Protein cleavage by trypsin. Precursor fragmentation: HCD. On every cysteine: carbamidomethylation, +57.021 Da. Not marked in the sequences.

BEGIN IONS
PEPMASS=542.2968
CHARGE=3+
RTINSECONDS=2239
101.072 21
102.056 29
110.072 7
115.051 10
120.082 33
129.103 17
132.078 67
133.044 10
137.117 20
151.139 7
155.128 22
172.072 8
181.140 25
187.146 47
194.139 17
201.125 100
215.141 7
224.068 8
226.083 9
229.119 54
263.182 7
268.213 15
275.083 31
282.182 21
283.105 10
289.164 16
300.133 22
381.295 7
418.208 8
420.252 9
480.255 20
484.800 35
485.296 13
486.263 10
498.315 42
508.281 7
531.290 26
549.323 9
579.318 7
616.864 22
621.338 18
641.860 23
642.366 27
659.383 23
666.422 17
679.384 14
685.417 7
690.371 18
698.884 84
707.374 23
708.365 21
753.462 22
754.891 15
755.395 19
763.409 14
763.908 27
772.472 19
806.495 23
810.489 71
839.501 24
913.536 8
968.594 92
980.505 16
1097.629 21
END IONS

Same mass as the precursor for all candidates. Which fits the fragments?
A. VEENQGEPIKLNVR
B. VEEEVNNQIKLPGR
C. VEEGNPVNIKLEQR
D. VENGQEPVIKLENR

Selected: D, VENGQEPVIKLENR. Series b and y, matched ions: 5 for A, 3 for B, 3 for C and 13 for D.

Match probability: 99%
Fragment assignments: 101.072 -> imm. Q, 102.056 -> imm. E, 201.125 -> a2, 229.119 -> b2, 289.164 -> y2, 300.133 -> internal NGQ, 418.208 -> y3, 484.800 -> y8^2, 531.290 -> y4, 549.323 -> y9^2, 641.860 -> y11^2, 642.366 -> y5-17, 659.383 -> y5, 690.371 -> y12-17^2, 698.884 -> y12^2, 754.891 -> y13-17^2, 755.395 -> y13-17^2 isotope, 763.409 -> y13^2, 772.472 -> y6, 968.594 -> y8, 1097.629 -> y9